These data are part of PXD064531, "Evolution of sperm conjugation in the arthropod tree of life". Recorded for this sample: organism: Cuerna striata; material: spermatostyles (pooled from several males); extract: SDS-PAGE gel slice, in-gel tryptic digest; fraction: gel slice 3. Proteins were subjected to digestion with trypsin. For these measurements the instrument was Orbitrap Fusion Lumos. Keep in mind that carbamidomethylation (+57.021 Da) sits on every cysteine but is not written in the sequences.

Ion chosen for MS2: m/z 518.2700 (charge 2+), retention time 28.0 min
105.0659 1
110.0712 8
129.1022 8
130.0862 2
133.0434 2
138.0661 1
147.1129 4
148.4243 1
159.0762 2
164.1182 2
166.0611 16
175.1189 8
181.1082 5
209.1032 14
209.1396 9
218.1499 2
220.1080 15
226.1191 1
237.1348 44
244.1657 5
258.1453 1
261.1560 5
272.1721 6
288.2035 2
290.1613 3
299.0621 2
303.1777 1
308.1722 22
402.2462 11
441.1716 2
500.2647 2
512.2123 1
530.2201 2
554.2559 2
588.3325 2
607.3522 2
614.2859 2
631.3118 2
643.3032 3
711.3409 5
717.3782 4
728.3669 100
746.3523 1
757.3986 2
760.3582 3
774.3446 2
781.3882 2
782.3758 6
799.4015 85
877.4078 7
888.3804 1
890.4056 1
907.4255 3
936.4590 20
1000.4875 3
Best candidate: VHAPNDNIR
Estimated confidence: 99%
Precursor mass error: -0.3 ppm | Explained intensity: 75% | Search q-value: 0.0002 | Source protein: EFHB C-terminal EF-hand domain-containing protein (g.33880, A0A1B6GJ81) | Location: 240-248 | Measured neutral mass: 1034.525 Da | Residues the ladder does not order: N5-D6
Annotation:
ion	m/z
H immonium	110.0712
y1	175.1189
internal HA-CO	181.1082
internal HA	209.1032
a2	209.1396
b2	237.1348
y2	288.2035
b3-H2O	290.1613
b3	308.1722
y3	402.2462
internal PNDN	441.1716
internal PNDNI	554.2559
y5-NH3	614.2859
y5	631.3118
y6-NH3	711.3409
y6	728.3669
y7-H2O	781.3882
y7-NH3	782.3758
y7	799.4015
y8	936.4590